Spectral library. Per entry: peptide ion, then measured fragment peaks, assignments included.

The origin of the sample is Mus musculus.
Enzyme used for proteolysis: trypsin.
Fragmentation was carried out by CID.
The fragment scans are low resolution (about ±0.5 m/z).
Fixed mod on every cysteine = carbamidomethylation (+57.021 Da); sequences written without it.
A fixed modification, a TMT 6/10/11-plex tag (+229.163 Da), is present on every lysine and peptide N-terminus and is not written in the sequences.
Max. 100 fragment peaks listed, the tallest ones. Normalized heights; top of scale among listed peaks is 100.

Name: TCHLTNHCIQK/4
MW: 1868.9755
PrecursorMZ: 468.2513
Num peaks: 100
179.00 12
221.10 3
230.09 7
243.89 5
246.14 4
250.05 11
274.24 3
300.89 32
309.03 5
314.83 33 b3^2+
355.90 2
356.93 5
358.11 3
359.17 3
360.04 2
363.80 3
370.67 4
371.37 34 b4^2+
376.21 27 y1
377.17 6 y1 13C
379.19 4
380.01 5
388.22 15
389.23 18 y4^2+
390.36 4
403.53 5
409.23 30
412.48 8
413.26 7
414.91 7
416.31 27
418.72 68 b8^3+
421.68 3
425.81 12
426.67 4
429.47 3
433.08 9
433.83 3
435.96 3
436.66 3
441.17 13
442.14 16
443.19 3
445.00 4
445.69 6
446.96 43
448.06 5
450.64 19
451.48 5
454.49 3
456.18 50 b9^3+
457.61 15 y5^2+
459.18 35
459.96 35
461.72 3
462.47 9
463.14 4
463.88 100 precursor-18^4+
478.82 6
486.04 3
487.18 8 y2-17
489.64 6
490.96 5
493.58 4
499.13 25 b10^3+
504.43 87 y2
506.31 3
514.62 4
515.56 3
524.80 3
533.14 14
534.11 3
538.03 3
538.70 4
547.33 33 b7^2+
548.33 7
556.89 14
557.98 3
559.89 2
565.42 70 y7^2+
572.04 3
572.89 2
581.91 10
613.20 10
617.19 15 y3
618.12 6 y3 13C
618.95 6
622.01 42 y8^2+
627.13 19 b8^2+
628.02 21
629.16 5
638.48 3
683.66 7
684.57 3
686.18 14
687.18 4
757.15 21
758.22 9
761.25 4
777.20 3
Confidence: 99%

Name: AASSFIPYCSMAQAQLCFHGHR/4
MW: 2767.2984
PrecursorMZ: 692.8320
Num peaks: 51
312.43 1
338.21 1
347.23 2
376.27 2
403.82 10 b6^2+
452.33 3
473.44 4
528.12 2
533.62 1
546.17 6 b4
547.19 2 b4 13C
549.14 1
580.36 2
627.07 2
627.77 1
655.11 100 y16^3+
657.20 2
658.27 1
660.86 7
662.48 1
663.21 2 y11^2+
665.14 5
666.24 1
666.93 2
671.69 3
673.08 1
675.22 14 b5-18
676.43 2
677.80 1
681.22 4
683.74 4
686.51 2
687.23 3
728.30 2
731.07 4
752.88 1
764.48 1
772.01 2 y13^2+
805.54 2
806.26 22 b6
807.29 8 b6 13C
808.36 1
824.59 1
837.39 1
850.74 1
851.74 4 y14^2+
852.76 2
881.32 2
933.64 4 y15^2+
982.20 87 y16^2+
1039.58 2
Confidence: 99%

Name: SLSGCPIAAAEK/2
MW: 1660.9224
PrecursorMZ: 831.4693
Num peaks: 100
248.15 5
317.13 8 b1
376.22 30 y1
402.37 6
425.16 8
430.25 15 b2
489.29 5 a3
497.18 5
505.26 13 y2
517.20 21 b3
538.26 7
544.20 6
574.25 8 b4
576.26 22 y3
622.29 6
643.33 6
645.16 6
647.30 30 y4
706.21 17 a5
713.07 5
713.93 10
716.57 6
718.34 27 y5
723.23 22
731.55 7
734.27 48 b5
741.08 5
752.55 9
758.40 9
760.23 18
761.17 9
772.77 44
778.68 29
779.61 6
784.10 8
785.91 14
787.21 8
789.86 8
790.57 8
795.46 30
796.48 100
798.13 6
798.81 7
799.68 11
800.51 7
801.18 8
804.83 10
805.70 9
806.93 10
807.78 12
808.94 5
810.13 31
811.15 19
812.06 10
813.21 18
813.86 15
814.55 17
815.47 10
816.56 13
817.60 8
819.24 23
820.21 11
821.39 7
822.55 68 precursor-18^2+
825.26 22
866.22 6
867.27 6
916.42 7 a7
924.18 5
928.41 64 y7
929.41 10 y7 13C
944.35 21 b7
969.36 10
988.24 7
1015.48 25 b8
1021.98 11
1034.95 16
1086.59 28 b9
1088.53 15 y8
1096.41 10
1122.90 38
1131.34 5
1132.18 8
1145.58 32 y9
1157.24 11
1158.23 5
1159.95 12
1165.35 7
1167.59 17
1168.67 27
1169.70 8
1232.50 24 y10
1286.76 31 b11
1345.50 8 y11
1432.71 9
1503.66 13
1504.71 21
1505.66 11
1506.62 13
1507.70 12
Confidence: 99%

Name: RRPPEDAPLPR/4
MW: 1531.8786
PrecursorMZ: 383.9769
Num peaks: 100
157.94 1
174.98 4 y1
183.12 2
230.19 1
241.80 9 y4^2+
247.80 1
248.67 3
250.69 1
254.08 2
255.04 2
266.47 1
271.32 1
272.15 36 y2
273.13 4
274.94 2
277.16 1
287.40 2
289.23 10 b5^3+
295.29 2
296.74 2
303.74 1
307.56 1
309.17 3
314.96 1
321.87 2
327.55 100 b6^3+
328.56 2
332.18 2
345.19 1
349.03 18
349.85 1
351.25 56 b7^3+
352.17 3
352.87 1
353.93 3
354.77 2
356.22 2
358.00 6
359.53 10
360.65 2
362.92 12
363.83 11
364.79 2
366.06 3
367.14 4
368.52 46 b4^2+
372.17 2
373.02 6
374.03 4
375.26 6
376.38 3
378.00 6
379.80 23
389.37 1
393.16 4
396.54 2
399.09 6
406.49 2
411.97 7
415.96 11
418.15 2
421.41 12 b9^3+
423.28 1
424.85 2
429.17 1
441.97 5
444.98 2
445.91 1
448.36 1
453.72 8 b10^3+
454.60 4
459.52 18
460.32 7
462.93 3
469.97 2
480.00 2
482.10 22 y4
483.17 5 y4 13C
485.67 3
489.05 2
490.51 8 b6^2+
491.31 3
496.19 2
497.17 1
506.24 5
514.94 1
515.81 2
517.08 2
517.84 3
526.37 61 b7^2+
528.91 1
547.08 2
550.12 2
553.13 14 y5
554.15 3 y5 13C
559.95 1
566.22 1
574.82 3
577.26 1
631.41 2
Confidence: 99%